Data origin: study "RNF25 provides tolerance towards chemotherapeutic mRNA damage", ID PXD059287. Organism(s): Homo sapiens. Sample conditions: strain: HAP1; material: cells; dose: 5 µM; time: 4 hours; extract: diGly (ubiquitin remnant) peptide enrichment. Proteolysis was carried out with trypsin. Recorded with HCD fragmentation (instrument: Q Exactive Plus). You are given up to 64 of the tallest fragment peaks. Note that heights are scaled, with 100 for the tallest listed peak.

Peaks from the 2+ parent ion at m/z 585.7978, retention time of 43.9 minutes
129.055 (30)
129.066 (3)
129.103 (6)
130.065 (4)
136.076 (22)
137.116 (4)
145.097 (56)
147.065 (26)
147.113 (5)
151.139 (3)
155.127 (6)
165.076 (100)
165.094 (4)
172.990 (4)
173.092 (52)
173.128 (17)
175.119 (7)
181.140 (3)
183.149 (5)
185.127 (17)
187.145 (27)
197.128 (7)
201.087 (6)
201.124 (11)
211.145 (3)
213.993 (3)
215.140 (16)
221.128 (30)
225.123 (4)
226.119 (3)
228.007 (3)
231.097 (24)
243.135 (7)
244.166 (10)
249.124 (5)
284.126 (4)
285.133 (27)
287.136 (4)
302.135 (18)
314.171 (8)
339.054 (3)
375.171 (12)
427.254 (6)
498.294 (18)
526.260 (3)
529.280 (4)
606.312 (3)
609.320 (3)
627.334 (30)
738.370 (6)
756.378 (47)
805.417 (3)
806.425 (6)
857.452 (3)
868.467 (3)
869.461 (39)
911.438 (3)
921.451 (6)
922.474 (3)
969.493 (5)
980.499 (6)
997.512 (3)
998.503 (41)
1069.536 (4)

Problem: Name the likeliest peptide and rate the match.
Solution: TAELEEALER[Label:13C(6)15N(4)]
Match probability: 99%
Also possible: -

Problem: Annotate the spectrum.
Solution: 185.127 (y1 +R[Label:13C(6)15N(4)]) | 314.171 (y2 +E) | 427.254 (y3 +L) | 498.294 (y4 +A) | 627.334 (y5 +E) | 756.378 (y6 +E) | 869.461 (y7 +L) | 998.503 (y8 +E) | 1069.536 (y9 +A) | 173.092 (b2 +TA) | 302.135 (b3 +E) | 609.320 (y5-H2O) | 738.370 (y6-H2O) | 980.499 (y8-H2O) | 284.126 (b3-H2O) | 145.097 (a2) | 201.087 (AE internal) | 215.140 (EL-CO internal) | 225.123 (EL-H2O internal) | 243.135 (EL internal)

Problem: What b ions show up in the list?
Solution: b2 and b3.

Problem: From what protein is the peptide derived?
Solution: Liprin-alpha-3 (PPFIA3, O75145), residues 235 to 244.

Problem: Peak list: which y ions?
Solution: y1, y2, y3, y4, y5, y6, y7, y8 and y9.

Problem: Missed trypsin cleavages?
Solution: None.